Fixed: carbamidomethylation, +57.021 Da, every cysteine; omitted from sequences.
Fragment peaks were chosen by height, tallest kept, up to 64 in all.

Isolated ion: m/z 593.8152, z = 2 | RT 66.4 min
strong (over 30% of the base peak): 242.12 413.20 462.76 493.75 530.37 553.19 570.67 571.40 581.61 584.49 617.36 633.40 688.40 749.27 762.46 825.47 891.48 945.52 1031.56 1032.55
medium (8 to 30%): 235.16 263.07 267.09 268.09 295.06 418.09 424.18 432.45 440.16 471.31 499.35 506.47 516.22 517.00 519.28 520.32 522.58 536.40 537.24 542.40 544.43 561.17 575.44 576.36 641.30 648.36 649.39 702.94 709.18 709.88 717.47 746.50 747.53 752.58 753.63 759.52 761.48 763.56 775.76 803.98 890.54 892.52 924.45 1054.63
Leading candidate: VYVHAFLDGR[Label:13C(6)15N(4)]
How sure: 99%
Alternative assignments: n/a
PTMs: a heavy SILAC label on R10; Chemical formula: C49[13C]6H81N11[15N]4O14; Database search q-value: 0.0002; Protein: 2,3-bisphosphoglycerate-independent phosphoglycerate mutase (gpmI, P64269); Location: 144-153; Precursor neutral mass: 1185.616 Da
Peak identities: 945.52 = b8; 688.40 = y6; 825.47 = y7; 413.20 = y7^2; 242.12 = y2; 462.76 = y8^2; 617.36 = y5; 924.45 = y8; 263.07 = b2; 235.16 = a2; 544.43 = y9^2; 499.35 = b4; 471.31 = a4; 717.47 = b6

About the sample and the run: organism=Staphylococcus aureus subsp. aureus str. Newman. Proteins were cut into peptides with trypsin. Ions fragmented via CID. Fragments were measured at unit resolution, so match them within 0.5 m/z.